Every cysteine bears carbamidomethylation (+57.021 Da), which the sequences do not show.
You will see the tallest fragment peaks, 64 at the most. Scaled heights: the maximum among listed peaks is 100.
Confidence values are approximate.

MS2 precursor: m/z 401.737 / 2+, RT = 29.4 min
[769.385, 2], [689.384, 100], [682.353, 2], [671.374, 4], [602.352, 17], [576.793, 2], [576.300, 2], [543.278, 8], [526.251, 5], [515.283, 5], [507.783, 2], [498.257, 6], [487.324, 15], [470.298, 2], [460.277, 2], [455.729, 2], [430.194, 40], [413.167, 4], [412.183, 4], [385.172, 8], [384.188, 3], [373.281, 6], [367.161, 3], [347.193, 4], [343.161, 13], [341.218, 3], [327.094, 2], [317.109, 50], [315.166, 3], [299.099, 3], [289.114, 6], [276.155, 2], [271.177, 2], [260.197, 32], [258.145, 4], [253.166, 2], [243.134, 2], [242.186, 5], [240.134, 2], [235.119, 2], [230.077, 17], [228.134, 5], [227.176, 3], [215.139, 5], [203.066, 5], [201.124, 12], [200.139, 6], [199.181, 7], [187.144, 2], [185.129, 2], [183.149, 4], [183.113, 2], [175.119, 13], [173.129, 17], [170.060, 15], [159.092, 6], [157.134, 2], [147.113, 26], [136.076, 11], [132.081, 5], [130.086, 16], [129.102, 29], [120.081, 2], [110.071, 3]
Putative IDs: {"ISDNILK": "confident"}
Elemental formula: C35H63N9O12
Backbone bonds with an ion: 6 of 6
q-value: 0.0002
Neutral mass: 801.459 Da
Order taken from the database: none
Explained peaks: 147.113 -> y1, 260.197 -> y2, 373.281 -> y3, 487.324 -> y4, 602.352 -> y5, 689.384 -> y6, 201.124 -> b2, 430.194 -> b4, 543.278 -> b5, 129.102 -> y1-18, 130.086 -> y1-17, 242.186 -> y2-18, 470.298 -> y4-17, 671.374 -> y6-18, 183.113 -> b2-18, 412.183 -> b4-18, 413.167 -> b4-17, 526.251 -> b5-17, 173.129 -> a2, 515.283 -> a5, 199.181 -> int. IL-28, 200.139 -> int. NI-28, 203.066 -> int. SD, 227.176 -> int. IL, 228.134 -> int. NI, 230.077 -> int. DN, 299.099 -> int. SDN-18, 317.109 -> int. SDN, 341.218 -> int. NIL, 343.161 -> int. DNI

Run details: The study covers Sulfurospirillum multivorans and Sulfurospirillum cavolei NBRC 109482. Recorded for this sample: material: cells; extract: crude extract, short SDS gel cleanup. Proteolysis was carried out with trypsin. Instrument: Orbitrap Fusion; fragmentation: HCD.